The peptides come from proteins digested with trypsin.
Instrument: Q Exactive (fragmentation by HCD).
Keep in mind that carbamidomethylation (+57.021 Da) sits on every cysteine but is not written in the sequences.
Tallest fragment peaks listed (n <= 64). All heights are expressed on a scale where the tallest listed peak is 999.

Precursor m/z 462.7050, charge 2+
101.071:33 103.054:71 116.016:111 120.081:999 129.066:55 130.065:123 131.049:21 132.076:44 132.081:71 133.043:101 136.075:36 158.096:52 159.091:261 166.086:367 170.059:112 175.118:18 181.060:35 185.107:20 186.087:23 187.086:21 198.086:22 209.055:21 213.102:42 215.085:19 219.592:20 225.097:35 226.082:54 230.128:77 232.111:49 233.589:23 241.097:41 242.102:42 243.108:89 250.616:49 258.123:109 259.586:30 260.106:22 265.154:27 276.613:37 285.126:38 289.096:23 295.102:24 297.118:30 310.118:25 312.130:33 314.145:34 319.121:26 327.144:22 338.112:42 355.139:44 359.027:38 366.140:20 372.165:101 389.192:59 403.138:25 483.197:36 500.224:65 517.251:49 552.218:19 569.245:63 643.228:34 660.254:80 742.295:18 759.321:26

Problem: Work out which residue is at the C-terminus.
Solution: Phenylalanine (F)

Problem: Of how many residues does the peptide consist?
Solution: 7 residues.

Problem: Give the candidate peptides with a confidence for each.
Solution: WANQCVF
ID confidence: 95%
Lower-ranked matches: nothing close

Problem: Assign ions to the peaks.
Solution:
101.071,imm Q
120.081,imm F
133.043,imm C(cam)
159.091,imm W
166.086,y1
186.087,AN internal
230.128,a2
232.111,CV-CO internal
243.108,NQ internal
258.123,b2
260.106,CV internal
265.154,y2
289.096,QC internal
314.145,ANQ internal
355.139,b3-NH3
372.165,b3
403.138,NQC internal
483.197,b4-NH3
500.224,b4
643.228,b5-NH3
660.254,b5
742.295,b6-NH3
759.321,b6

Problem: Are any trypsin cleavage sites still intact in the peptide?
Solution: None.